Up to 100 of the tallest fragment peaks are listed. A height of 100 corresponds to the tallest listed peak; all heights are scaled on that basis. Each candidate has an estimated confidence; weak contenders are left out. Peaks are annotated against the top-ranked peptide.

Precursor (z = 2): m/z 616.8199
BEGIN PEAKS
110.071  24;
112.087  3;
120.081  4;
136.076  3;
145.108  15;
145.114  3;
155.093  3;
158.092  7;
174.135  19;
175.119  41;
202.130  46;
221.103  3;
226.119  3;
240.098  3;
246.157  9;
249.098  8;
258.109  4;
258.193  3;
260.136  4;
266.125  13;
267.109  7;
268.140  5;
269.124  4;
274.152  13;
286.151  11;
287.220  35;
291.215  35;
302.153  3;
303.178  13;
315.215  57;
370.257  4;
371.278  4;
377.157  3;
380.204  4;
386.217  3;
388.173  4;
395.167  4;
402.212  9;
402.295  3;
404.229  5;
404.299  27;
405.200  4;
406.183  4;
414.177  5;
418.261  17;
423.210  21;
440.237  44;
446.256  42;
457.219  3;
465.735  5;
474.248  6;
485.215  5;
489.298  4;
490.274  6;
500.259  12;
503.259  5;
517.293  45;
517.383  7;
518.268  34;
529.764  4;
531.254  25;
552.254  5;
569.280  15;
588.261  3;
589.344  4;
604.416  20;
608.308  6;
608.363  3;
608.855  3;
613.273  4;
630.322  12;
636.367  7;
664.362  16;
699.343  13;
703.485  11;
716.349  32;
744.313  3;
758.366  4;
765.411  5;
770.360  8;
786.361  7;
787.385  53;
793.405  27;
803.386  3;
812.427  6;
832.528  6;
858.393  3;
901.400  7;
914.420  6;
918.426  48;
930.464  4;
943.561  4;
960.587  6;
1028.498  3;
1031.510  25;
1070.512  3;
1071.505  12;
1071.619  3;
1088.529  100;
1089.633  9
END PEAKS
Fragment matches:
  315.215 b2
  787.385 y6
  918.426 y7
  202.130 b1
  517.293 b4
  440.237 y3
  446.256 b3
  175.119 y1
  287.220 a2
  716.349 y5
  793.405 b6
  1031.510 y8
  110.071 H immonium
  423.210 y3-NH3
  174.135 a1
  418.261 a3
  664.362 b5
  145.108 whole tag
  569.280 y4
  303.178 y2
  266.125 int HQ
  286.151 y2-NH3
  770.360 y6-NH3
  249.098 int EH-H2O
  267.109 int EH
  636.367 a5
  901.400 y7-NH3
  158.092 y1-NH3
  608.308 precursor-NH3(2+)
  465.735 b7(2+)
  414.177 int FEH
  485.215 int AFEH
  552.254 y4-NH3
  765.411 a6
  395.167 int EHQ
  930.464 b7
  489.298 a4
  529.764 b8(2+)
  120.081 F immonium
  112.087 R-NH3 immonium
  377.157 int EHQ-H2O
Rank 1: [iTRAQ4plex]-GLMAFEHQR, 99%
PTMs: an iTRAQ 4-plex tag on the N-terminus; Mass error: -0.1 ppm; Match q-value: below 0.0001; From protein: Neutral alpha-glucosidase AB (Ganab, Q8BHN3); Protein positions: 174-182; Residues whose order the peaks leave open: none

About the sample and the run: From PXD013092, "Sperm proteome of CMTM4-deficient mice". The sample analysed here came from Mus musculus. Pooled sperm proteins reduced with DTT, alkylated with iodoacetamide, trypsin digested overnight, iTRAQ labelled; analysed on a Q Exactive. Experimental condition: material: sperm; itraq mix: Cmtm4 knockout and wild type. Digestion was done with trypsin. The instrument used was Q Exactive.